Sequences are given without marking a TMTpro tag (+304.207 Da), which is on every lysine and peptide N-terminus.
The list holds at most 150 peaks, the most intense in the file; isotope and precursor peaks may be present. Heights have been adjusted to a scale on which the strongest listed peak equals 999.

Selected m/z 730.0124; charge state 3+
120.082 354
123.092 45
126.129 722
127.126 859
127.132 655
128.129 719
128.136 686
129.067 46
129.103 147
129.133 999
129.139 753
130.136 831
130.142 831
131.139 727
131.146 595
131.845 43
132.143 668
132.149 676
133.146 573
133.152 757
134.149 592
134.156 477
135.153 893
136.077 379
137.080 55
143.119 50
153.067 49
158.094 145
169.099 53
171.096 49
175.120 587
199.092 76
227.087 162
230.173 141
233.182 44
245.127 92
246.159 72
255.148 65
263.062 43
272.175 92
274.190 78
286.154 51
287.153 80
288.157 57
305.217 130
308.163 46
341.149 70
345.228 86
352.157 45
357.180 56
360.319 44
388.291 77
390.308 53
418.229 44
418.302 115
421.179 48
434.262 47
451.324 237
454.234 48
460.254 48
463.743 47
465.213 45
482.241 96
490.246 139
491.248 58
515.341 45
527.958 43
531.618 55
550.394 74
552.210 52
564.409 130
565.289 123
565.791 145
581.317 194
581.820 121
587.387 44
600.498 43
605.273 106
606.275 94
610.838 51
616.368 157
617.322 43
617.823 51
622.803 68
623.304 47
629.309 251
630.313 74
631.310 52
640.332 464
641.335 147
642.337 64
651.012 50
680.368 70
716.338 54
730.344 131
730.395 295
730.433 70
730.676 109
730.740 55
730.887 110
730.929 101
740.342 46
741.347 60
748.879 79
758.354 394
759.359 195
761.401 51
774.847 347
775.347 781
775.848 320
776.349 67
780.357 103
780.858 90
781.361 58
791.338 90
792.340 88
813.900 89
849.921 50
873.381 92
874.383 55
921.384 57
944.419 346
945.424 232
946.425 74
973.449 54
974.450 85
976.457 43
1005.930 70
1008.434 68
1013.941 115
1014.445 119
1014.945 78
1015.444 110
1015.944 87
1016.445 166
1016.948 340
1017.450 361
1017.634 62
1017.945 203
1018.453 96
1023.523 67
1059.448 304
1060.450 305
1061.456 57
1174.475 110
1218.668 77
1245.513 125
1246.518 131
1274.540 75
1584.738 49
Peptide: YGDFRADDADEFGYSR
Confidence in the match: 0.90
Alternative assignments: none in contention
PTMs: only the fixed ones | Precursor error: +14.8 ppm | Intensity explained: 69% | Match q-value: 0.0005 | Source protein: Staphylococcal nuclease domain-containing protein 1 (Snd1, Q78PY7) | Protein's organism: Mus musculus | Stretches of unproven order: Y1-D3, F4-R5, G13-S15
Fragment ions:
- y_1, 175.120
- y_4, 482.241
- y_5, 629.309
- y_6, 758.354
- y_7, 873.381
- y_8, 944.419
- y_9, 1059.448
- y_10, 1174.475
- y_11, 1245.513
- y_13 2+, 774.847
- b_3, 640.332
- b_7 2+, 565.289
- b_8 2+, 622.803
- b_11 2+, 780.357
- y_1-NH3, 158.094
- y_2-NH3, 245.127
- y_4-NH3, 465.213
- y_6-H2O, 740.342
- b_5-NH3 2+, 463.743
- DFRA internal, 490.246
- F immonium, 120.082
- Y immonium, 136.077
- cleaved tag, 305.217
- reporter, 126.129
- reporter, 127.126
- reporter, 127.132
- reporter, 128.129
- reporter, 128.136
- reporter, 129.133
- reporter, 129.139
- reporter, 130.136
- reporter, 130.142
- reporter, 131.139
- reporter, 131.146
- reporter, 132.143
- reporter, 132.149
- reporter, 133.146
- reporter, 133.152
- reporter, 134.149
- reporter, 134.156
- reporter, 135.153
- Y immonium M+1, 137.080
- DFRA internal M+1, 491.248
- b_7 2+ M+1, 565.791
- b_8 2+ M+1, 623.304
- y_5 M+1, 630.313
- b_3 M+1, 641.335
- b_3 M+2, 642.337
- y_6 M+1, 759.359
- b_11 2+ M+1, 780.858
- b_11 2+ M+2, 781.361
- y_7 M+1, 874.383
- y_8 M+1, 945.424
- y_8 M+2, 946.425
- y_9 M+1, 1060.450
- y_9 M+2, 1061.456
- y_11 M+1, 1246.518

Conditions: The sample was taken from Mus musculus. Neocortex tissue fractions run on short gels, in-gel trypsin digestion, TMT 18-plex labelling, pooling, basic pH reverse phase fractionation, nano C18 LC-MS/MS (90 min gradient) in data-dependent HCD mode on an Orbitrap. Experimental condition: run type: fraction series; material: neocortex; fraction: basic pH fraction 42. Protease used: trypsin. Setup: Orbitrap Exploris 480, HCD.